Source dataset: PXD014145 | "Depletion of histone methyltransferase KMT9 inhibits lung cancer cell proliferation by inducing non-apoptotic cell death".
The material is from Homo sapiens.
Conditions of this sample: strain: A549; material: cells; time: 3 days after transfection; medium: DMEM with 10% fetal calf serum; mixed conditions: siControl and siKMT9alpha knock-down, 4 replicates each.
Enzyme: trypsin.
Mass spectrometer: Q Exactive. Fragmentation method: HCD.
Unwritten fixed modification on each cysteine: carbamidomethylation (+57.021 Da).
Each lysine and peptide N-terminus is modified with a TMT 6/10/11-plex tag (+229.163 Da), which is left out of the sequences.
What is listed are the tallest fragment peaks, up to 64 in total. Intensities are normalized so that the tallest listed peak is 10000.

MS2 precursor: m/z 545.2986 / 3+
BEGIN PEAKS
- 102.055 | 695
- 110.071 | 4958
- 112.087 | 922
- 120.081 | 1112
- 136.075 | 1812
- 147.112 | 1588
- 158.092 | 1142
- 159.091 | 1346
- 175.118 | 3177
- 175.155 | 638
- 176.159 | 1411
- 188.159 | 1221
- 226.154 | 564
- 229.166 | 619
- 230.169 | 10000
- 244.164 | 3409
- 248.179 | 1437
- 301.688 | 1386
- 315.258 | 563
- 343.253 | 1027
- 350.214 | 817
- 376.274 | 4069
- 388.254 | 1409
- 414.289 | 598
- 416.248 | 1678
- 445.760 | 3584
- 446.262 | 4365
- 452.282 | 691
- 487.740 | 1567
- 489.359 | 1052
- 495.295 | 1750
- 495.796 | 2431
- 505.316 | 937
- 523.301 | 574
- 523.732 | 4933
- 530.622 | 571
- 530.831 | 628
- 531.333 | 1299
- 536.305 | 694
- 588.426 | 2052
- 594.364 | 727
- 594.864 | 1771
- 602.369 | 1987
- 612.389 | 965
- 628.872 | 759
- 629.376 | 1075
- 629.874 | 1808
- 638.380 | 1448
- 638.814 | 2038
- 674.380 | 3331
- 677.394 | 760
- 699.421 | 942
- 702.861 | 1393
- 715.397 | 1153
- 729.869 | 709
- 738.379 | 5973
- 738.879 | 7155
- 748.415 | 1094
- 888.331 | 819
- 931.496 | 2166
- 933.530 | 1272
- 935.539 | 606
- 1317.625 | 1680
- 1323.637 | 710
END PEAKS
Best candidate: SSGTSYPDVLK plus a sodium ion in place of a proton (+21.982 Da), site not determined
Match probability: 30%
Measured neutral mass: 1632.874 Da
Interpreted peaks: imm Y (136.08); whole tag (230.17); y1 (376.27); y2 (489.36); y3 (588.43)